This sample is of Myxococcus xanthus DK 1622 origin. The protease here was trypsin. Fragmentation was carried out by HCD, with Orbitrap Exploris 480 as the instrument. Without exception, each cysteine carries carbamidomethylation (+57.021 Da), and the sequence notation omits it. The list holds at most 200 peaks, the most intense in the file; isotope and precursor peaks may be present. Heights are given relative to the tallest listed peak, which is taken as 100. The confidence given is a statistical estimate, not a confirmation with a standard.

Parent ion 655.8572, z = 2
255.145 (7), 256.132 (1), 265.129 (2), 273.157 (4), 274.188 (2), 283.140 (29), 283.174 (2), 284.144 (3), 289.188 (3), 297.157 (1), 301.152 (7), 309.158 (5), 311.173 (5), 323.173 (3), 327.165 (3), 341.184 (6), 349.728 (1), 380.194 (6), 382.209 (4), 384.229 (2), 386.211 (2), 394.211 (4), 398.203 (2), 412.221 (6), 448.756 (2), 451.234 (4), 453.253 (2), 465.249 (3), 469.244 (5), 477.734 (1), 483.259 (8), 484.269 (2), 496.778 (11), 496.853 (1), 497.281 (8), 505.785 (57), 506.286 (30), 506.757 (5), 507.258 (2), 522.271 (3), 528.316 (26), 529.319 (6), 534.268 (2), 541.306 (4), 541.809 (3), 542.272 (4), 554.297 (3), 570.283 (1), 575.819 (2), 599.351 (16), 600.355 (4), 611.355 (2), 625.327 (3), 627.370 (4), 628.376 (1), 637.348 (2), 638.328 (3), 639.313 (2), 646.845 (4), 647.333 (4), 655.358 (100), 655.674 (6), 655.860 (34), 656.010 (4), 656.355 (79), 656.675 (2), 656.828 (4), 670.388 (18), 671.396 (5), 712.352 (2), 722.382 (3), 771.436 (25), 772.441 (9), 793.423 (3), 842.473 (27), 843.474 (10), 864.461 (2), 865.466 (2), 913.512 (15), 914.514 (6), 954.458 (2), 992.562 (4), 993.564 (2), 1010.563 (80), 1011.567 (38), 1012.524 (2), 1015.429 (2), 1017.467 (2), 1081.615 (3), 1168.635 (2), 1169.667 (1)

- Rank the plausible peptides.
  AASAPAATAAPAAAAK 99%

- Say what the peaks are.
  273.16 is a4; 283.14 is b4-H2O; 284.14 is b4-H2O M+1; 289.19 is y3; 301.15 is b4; 311.17 is internal APAA; 327.17 is internal ASAP; 341.18 is internal PAAT; 380.19 is b5-H2O; 382.21 is internal PAAAA; 398.20 is b5; 412.22 is internal PAATA; 451.23 is b6-H2O; 469.24 is b6; 483.26 is internal PAATAA; 496.78 is y12-H2O 2+; 497.28 is y12-H2O 2+ M+1; 505.79 is y12 2+; 506.29 is y12 2+ M+1; 522.27 is b7-H2O; 528.32 is y6; 529.32 is y6 M+1; 541.31 is y13 2+; 541.81 is y13 2+ M+1; 575.82 is y14-H2O 2+; 599.35 is y7; 600.36 is y7 M+1; 646.85 is precursor-H2O 2+; 655.86 is precursor 2+; 670.39 is y8; 671.40 is y8 M+1; 771.44 is y9; 772.44 is y9 M+1; 842.47 is y10; 843.47 is y10 M+1; 913.51 is y11; 914.51 is y11 M+1; 992.56 is y12-H2O; 993.56 is y12-H2O M+1; 1010.56 is y12; 1011.57 is y12 M+1; 1081.62 is y13; 1168.64 is y14

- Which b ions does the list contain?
  b4, b5 and b6.